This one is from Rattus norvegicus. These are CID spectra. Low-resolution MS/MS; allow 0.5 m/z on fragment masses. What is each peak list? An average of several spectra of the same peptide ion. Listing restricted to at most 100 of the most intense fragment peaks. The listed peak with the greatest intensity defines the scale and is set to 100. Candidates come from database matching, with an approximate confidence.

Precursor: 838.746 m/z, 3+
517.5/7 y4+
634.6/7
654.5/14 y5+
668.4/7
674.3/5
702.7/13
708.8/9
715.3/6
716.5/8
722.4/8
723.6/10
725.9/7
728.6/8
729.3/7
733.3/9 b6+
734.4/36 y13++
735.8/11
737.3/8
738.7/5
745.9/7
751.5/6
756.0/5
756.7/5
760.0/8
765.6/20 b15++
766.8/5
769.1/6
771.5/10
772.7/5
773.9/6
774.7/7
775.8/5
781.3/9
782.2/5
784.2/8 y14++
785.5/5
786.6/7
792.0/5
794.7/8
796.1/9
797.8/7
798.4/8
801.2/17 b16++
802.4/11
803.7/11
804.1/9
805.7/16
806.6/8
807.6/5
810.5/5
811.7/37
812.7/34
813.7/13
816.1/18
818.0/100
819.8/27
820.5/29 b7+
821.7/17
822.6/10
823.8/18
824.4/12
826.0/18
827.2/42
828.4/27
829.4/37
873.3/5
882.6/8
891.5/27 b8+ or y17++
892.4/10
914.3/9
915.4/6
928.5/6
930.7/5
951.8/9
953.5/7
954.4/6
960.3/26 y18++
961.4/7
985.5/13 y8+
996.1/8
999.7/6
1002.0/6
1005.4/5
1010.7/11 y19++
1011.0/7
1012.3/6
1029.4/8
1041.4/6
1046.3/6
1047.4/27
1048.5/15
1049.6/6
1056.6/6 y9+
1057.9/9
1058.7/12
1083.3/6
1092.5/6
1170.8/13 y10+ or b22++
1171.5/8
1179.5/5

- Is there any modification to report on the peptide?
  Yes. Modification(s): oxidation on M18.

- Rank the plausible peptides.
  MAEYTHSAGVPSLNAALM(ox)HTLQR, probability 99%

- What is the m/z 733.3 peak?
  Peak m/z 733.3 -> b6+: the first 6 residues (MAEYTH), charge 1+.

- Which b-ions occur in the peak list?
  b6, b7, b15 and b16.

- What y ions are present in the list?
  y4, y5, y8, y9, y13, y14, y18 and y19.

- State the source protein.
  Golgi SNAP receptor complex member 1 (Gosr1, Q62931), residues 88 to 110.